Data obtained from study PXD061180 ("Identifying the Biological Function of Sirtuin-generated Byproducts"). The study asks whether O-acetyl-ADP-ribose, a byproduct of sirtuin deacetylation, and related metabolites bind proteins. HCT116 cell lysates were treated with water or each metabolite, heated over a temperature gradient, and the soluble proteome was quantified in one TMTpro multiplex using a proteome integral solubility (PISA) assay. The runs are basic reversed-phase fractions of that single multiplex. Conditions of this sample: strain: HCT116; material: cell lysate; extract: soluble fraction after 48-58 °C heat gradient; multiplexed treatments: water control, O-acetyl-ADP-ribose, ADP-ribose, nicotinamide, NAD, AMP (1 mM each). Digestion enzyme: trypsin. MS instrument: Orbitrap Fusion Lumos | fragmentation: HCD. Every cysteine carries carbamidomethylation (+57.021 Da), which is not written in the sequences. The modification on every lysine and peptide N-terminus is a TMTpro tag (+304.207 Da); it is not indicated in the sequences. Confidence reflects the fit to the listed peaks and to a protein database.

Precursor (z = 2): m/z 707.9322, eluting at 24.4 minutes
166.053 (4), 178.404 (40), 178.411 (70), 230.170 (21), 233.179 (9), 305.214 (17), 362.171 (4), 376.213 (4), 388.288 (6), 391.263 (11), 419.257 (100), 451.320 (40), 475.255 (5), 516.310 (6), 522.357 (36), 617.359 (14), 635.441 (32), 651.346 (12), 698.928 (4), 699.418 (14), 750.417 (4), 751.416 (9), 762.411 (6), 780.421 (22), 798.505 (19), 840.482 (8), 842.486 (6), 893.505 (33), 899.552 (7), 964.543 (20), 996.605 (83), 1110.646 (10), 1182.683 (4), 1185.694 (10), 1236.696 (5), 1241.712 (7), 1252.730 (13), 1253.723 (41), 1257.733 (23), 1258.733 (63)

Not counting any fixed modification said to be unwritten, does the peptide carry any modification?
Modifications to report: none.

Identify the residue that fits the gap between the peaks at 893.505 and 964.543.
Here the gap is 71.038, a match for alanine (A) with its residue mass of 71.037.

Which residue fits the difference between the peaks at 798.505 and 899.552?
Difference 101.047, in line with threonine (T) (residue mass 101.048).

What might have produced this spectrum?
NPTYLAK (prob. 99%)

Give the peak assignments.
  419.257 b1
  996.605 y6
  451.320 y1
  522.357 y2
  893.505 b5
  635.441 y3
  780.421 b4
  964.543 b6
  798.505 y4
  305.214 tag ion
  617.359 b3
  699.418 precursor-NH3++
  391.263 a1
  899.552 y5
  516.310 b2
  762.411 b4-H2O
  475.255 int(PTYL)
  362.171 int(PTY)
  698.928 precursor-H2O++

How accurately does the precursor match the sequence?
The calculated value is m/z 707.9311, and the resulting error is +1.5 ppm.

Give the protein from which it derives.
Ras GTPase-activating-like protein IQGAP1 (IQGAP1, P46940), residues 982 to 988.

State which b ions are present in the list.
b1, b2, b3, b4, b5 and b6.